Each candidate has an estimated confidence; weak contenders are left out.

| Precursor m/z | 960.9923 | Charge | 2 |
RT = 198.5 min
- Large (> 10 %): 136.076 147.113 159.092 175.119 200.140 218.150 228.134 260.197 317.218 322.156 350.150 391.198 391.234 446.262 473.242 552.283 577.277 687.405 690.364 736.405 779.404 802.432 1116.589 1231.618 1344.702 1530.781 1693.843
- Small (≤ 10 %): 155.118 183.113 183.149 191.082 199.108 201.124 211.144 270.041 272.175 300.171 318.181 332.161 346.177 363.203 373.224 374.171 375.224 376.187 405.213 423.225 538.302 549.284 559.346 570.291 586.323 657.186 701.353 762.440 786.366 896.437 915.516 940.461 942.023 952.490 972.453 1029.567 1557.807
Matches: {"NLYWIDSNLDQIEVAK": 0.99}
Formula: C87H133N21O28; Error: +3.7 ppm; Explained intensity: 71%; Bonds covered: 14 of 15; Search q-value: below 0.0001; From protein: LDL receptor protein 1, isoform F (LRP1, A0A0B4KFD1); Precursor neutral mass: 1919.970 Da; Residues the ladder does not order: N1-L2
Fragment assignments: 136.076 [imm. Y], 147.113 [y1], 159.092 [imm. W], 200.140 [a2], 201.124 [y2-NH3], 218.150 [y2], 228.134 [b2], 272.175 [WI-CO internal], 300.171 [WI internal], 317.218 [y3], 322.156 [YW-CO internal], 350.150 [YW internal], 363.203 [a3], 374.171 [b3-NH3], 391.198 [b3], 446.262 [y4], 549.284 [a4], 559.346 [y5], 577.277 [b4], 687.405 [y6], 690.364 [b5], 802.432 [y7], 915.516 [y8], 1029.567 [y9], 1116.589 [y10], 1231.618 [y11], 1344.702 [y12], 1530.781 [y13], 1693.843 [y14]

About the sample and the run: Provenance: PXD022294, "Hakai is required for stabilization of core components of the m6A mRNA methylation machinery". Source organism: Drosophila melanogaster. Experimental condition: strain: S2R+; material: cells; genotype: control knockdown (lacZ dsRNA). Proteolysis was carried out with trypsin. The spectra come from Q Exactive Plus, and fragmentation was by HCD.